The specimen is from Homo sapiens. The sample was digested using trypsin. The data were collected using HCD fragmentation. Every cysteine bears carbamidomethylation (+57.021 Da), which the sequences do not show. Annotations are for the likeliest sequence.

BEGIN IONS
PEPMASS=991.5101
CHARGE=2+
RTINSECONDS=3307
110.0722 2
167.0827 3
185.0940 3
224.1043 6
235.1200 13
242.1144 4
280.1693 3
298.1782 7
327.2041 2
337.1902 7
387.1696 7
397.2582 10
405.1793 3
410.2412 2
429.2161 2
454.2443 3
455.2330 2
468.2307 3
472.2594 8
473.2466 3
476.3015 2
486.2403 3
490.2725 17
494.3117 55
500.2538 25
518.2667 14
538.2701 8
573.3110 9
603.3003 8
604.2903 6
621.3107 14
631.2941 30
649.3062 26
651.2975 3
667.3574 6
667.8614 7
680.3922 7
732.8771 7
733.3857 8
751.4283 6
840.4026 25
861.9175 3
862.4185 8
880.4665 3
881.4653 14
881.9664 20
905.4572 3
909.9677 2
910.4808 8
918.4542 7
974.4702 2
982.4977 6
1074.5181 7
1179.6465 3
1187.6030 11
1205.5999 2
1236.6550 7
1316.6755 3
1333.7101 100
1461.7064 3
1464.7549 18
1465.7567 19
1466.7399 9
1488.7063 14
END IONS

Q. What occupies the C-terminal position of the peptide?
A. K = lysine.

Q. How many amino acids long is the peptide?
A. Its length is 18 residues.

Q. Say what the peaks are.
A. 110.0722 [imm(H)]; 167.0827 [int. PS-H2O]; 185.0940 [int. PS]; 224.1043 [int. GPS-H2O]; 235.1200 [int. PH]; 242.1144 [int. GPS]; 280.1693 [int. PSL-H2O]; 298.1782 [int. PSL]; 387.1696 [b4-H2O]; 397.2582 [y3]; 405.1793 [b4]; 429.2161 [int. PSLM]; 454.2443 [int. PGGNK]; 476.3015 [y4-H2O]; 490.2725 [a5]; 494.3117 [y4]; 500.2538 [b5-H2O]; 518.2667 [b5]; 621.3107 [a6]; 631.2941 [b6-H2O]; 649.3062 [b6]; 667.3574 [y12²⁺]; 667.8614 [y12²⁺ 13C]; 680.3922 [y5]; 732.8771 [y13²⁺]; 751.4283 [y6]; 861.9175 [b16²⁺]; 880.4665 [y7]; 881.4653 [y16²⁺]; 881.9664 [y16²⁺ 13C]; 909.9677 [y17²⁺]; 918.4542 [b17²⁺]; 982.4977 [prec-H2O²⁺]; 1179.6465 [y10]; 1236.6550 [y11]; 1316.6755 [y12-NH3]; 1333.7101 [y12]; 1464.7549 [y13]; 1465.7567 [y13 13C]; 1488.7063 [b14]

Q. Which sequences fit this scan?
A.
1. YGPSLMPGGNKEAWPHIK (confidence 99%)

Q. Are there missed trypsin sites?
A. 1, on the C-terminal side of K11.

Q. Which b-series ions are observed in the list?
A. b4, b5, b6, b14, b16 and b17.